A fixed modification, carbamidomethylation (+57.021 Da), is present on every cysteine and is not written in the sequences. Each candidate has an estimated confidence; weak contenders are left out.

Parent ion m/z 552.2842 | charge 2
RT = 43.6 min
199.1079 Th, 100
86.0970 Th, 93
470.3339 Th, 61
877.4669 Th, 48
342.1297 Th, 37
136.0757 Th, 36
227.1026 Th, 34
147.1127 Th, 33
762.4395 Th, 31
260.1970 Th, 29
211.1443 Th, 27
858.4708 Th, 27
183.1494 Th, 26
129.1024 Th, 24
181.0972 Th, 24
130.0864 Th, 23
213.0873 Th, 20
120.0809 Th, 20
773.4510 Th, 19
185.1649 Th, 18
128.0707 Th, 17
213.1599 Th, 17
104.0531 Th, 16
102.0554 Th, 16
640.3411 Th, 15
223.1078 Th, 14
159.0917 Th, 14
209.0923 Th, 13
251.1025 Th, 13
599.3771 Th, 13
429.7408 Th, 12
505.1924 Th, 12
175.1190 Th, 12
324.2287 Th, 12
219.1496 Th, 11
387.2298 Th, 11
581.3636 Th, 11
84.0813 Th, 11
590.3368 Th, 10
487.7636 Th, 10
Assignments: {"y1": 147.11, "y2": 260.20, "y4": 470.33, "y5": 599.38, "y6": 762.44, "y7": 877.47, "b2": 227.10, "b3": 342.13, "b4": 505.19, "y1-H2O": 129.10, "y1-NH3": 130.09, "y5-H2O": 581.36, "b2-H2O": 209.09, "a1": 128.07, "a2": 199.11, "int PI-CO": 183.15, "int PI": 211.14, "int PIL": 324.23, "imm K-NH3": 84.08, "imm L/I": 86.10, "imm E": 102.06, "imm Y": 136.08}
Best candidate: (+26)-EADYEPILK (highly likely)
Modified residues: an acetaldehyde adduct on the N-terminus; Explained intensity: 71%; Bonds covered: 6 of 8; Protein: Slr2070 protein (slr2070, P73370); Location: 185-193; Observed mass: 1102.554 Da; Order not fixed by the main ion series: E1-A2, P6-I7

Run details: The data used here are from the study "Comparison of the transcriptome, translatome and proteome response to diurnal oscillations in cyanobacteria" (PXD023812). The sample is from Synechocystis sp. PCC 6803 substr. GT-I. Conditions of this sample: strain: PCC 6803 substrain GT-I; material: cells; medium: BG-11; setting: turbidostat photobioreactor, artificial day-night light regime, 7% CO2. Digestion of the proteins employed trypsin. Instrument: Q Exactive HF; fragmentation: HCD.